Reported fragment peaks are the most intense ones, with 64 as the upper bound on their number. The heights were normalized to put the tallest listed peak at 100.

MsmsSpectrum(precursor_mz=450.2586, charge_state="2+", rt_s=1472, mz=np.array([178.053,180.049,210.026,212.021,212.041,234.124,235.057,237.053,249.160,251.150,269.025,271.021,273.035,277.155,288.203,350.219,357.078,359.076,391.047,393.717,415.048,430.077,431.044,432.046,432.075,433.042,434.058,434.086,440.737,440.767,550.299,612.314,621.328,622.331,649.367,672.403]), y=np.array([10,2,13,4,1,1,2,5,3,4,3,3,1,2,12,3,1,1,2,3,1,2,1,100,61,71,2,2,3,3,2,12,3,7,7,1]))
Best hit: IHVFDIR
Assignment confidence: very likely, 90%
Modified residues: none | Chemical formula: C42H66N12O10 | Explained intensity: 12% | Cleavages seen: 4 of 6 | Source protein: Putative formate dehydrogenase SAV2309 (SAV2309, Q931G2) | Organism: Staphylococcus aureus
Assigned peaks: 288.203 -> y2 | 550.299 -> y4 | 649.367 -> y5 | 393.717 -> y6²⁺ | 251.150 -> b2 | 350.219 -> b3 | 612.314 -> b5

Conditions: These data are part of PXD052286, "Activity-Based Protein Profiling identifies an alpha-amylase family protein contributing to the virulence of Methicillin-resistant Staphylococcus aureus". Source species: Staphylococcus aureus. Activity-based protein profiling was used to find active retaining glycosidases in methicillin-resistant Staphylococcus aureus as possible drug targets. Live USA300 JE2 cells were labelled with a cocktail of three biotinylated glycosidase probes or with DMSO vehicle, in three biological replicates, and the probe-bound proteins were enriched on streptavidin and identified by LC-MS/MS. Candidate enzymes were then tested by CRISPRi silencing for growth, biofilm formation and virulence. Live cells labelled with biotinylated probes (2 µM) or DMSO, lysed in RIPA, streptavidin enrichment, on-bead trypsin digestion, C18 cleanup; nanoLC C18 60 min gradient, Orbitrap Exploris 480 DDA Top20; Proteome Discoverer 2.5. Sample conditions: strain: USA300 JE2; material: cells; medium: tryptic soy agar with 100 mM MgCl2; time: 24 h growth; extract: streptavidin enrichment of probe-labelled proteins. Proteins were proteolysed with trypsin. Fragmented by CID.